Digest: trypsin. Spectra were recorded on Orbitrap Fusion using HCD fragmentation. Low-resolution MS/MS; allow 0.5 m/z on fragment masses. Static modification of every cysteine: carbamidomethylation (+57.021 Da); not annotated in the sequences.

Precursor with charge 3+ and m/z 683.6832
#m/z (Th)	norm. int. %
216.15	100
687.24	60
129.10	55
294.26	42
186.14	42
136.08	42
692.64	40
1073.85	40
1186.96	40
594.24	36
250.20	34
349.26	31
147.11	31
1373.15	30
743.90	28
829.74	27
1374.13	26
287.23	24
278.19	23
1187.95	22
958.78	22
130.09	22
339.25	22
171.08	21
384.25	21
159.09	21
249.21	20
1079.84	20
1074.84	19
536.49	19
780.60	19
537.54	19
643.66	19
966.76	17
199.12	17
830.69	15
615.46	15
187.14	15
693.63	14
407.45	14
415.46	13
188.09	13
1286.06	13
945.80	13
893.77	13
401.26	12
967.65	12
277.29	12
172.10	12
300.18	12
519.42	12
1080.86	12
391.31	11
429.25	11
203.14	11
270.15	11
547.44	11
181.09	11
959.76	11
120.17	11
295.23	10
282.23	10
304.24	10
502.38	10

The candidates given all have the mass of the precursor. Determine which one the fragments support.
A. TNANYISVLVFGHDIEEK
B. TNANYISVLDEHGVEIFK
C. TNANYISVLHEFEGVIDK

Option B.

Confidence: 99%
Assigned peaks: 120.17 [F immonium]; 136.08 [Y immonium]; 147.11 [y1]; 216.15 [b2]; 277.29 [y2-17]; 287.23 [b3]; 294.26 [y2]; 401.26 [b4]; 407.45 [y3]; 415.46 [y7^2+]; 519.42 [y4-17]; 536.49 [y4]; 547.44 [b5-17]; 594.24 [y10^2+]; 643.66 [y11^2+]; 687.24 [y12^2+]; 692.64 [y6]; 693.63 [y6 13C]; 743.90 [y13^2+]; 829.74 [y7]; 830.69 [y7 13C]; 958.78 [y8]; 959.76 [y8 13C]; 1073.85 [y9]; 1074.84 [y9 13C]; 1186.96 [y10]; 1187.95 [y10 13C]; 1286.06 [y11]